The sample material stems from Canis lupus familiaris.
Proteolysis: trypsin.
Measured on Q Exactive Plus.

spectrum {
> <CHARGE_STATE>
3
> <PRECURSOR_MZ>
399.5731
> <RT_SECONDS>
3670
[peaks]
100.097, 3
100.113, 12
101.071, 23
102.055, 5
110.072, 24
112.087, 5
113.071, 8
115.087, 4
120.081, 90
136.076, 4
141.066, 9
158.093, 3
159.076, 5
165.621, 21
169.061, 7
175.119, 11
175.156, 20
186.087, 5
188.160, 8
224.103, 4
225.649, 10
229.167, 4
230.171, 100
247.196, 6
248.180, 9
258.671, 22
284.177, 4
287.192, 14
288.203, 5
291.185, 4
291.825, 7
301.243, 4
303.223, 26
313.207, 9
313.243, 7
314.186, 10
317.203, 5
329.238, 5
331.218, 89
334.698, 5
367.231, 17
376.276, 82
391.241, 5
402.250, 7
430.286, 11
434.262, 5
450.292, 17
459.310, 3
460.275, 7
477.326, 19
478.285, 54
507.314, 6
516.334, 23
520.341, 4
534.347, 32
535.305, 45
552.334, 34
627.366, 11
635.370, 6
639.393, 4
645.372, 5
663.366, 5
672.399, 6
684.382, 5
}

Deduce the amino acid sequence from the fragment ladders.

The uncharged mass of the precursor at m/z 399.5731 (3+) is 1195.697 Da.

y ions, from the C-terminus, starting at water plus a proton (19.018):
y1 376.276: +357.258 = K(+229.16)
y2 477.326: +101.050 = T
y3 534.347: +57.021 = G
Whole peptide (MH+) minus the last y ion: 662.36 = a gap (residues unknown)

Start at 1.007 (a proton) and follow the b series from the N-terminus:
b1 331.218: +330.211 = T with the terminal +229.16
b2 478.285: +147.067 = F
b3 535.305: +57.020 = G
b4 663.366: +128.061 = Q
Last b ion to whole peptide (MH+, less water): 515.33 = a gap (residues unknown)

Assigned peptide (+229.16)-TFGQGTK(+229.16), theoretical mass 1195.697 Da.

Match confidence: confident
Assignments: imm(Q) (101.071), imm(F) (120.081), internal GT-H2O (141.066), internal GQ-CO (158.093), internal GT (159.076), internal GQ (186.087), tag ion (230.171), y3-H2O²⁺ (258.671), a1 (303.223), b1 (331.218), y1 (376.276), a2 (450.292), y2-H2O (459.310), b2-H2O (460.275), y2 (477.326), b2 (478.285), a3 (507.314), y3-H2O (516.334), y3 (534.347), b3 (535.305), a4 (635.370), y4-NH3 (645.372), b4 (663.366)